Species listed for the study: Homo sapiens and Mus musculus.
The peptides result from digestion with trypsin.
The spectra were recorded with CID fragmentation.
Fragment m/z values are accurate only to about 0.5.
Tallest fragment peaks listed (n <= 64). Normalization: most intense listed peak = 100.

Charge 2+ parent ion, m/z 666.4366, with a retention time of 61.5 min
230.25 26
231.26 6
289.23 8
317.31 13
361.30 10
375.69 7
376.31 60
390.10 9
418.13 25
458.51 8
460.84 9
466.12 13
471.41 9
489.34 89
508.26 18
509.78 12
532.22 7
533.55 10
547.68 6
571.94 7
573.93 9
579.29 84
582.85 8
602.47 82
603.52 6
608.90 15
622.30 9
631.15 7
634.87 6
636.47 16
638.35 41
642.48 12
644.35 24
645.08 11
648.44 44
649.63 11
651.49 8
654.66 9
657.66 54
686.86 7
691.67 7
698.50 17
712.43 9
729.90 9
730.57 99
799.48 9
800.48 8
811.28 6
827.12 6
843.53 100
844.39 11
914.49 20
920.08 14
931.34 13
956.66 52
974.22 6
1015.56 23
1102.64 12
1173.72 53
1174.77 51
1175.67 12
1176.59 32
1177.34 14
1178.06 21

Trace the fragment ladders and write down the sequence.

Charge 2+ and m/z 666.4366 put the neutral mass of the precursor at 1330.859 Da.

y series, reading in from the C-terminus, initial value water plus a proton (19.018):
y1 376.31: +357.29 = K(+229.16)
y3 602.47: +226.16 = a gap that could be E + P, or L/I + L/I
y4 730.57: +128.10 = Q
y ion 1015.56: +284.99 = a gap that could be E + R, or V + W
Last y ion to whole peptide (MH+): 316.31 = S with the terminal +229.16

The b series goes from the N-terminus, and its starting value is a proton (1.007):
b1 317.31: +316.30 = S with the terminal +229.16
b2 418.13: +100.82 = T
b ion 956.66: +538.53 = a stretch of undetermined residues
From the last b ion to the whole peptide (MH+ - H2O): 357.20 = K(+229.16)

The complement of y 730.57 lies 184.17 from b 418.13: a gap that could be A + L/I, or P + S

Together the steps give (+229.16)-ST[gap 184.17]Q[gap 226.16]K(+229.16), with each open stretch written as its mass.

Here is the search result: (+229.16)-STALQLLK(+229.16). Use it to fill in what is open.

AL accounts for the 184.17 gap (calc. 184.121).
LL accounts for the 226.16 gap (calc. 226.168).
The peptide's calculated mass is 1330.859 Da.

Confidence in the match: 99%
Annotation: [(843.53, "y5 or b6"), (730.57, "y4"), (489.34, "y2 or b3"), (602.47, "y3"), (376.31, "y1"), (657.66, "prec-H2O++"), (956.66, "b7"), (418.13, "b2"), (1015.56, "y7"), (317.31, "b1"), (471.41, "y2-H2O"), (712.43, "b5-H2O"), (289.23, "a1"), (603.52, "y3 isotope")]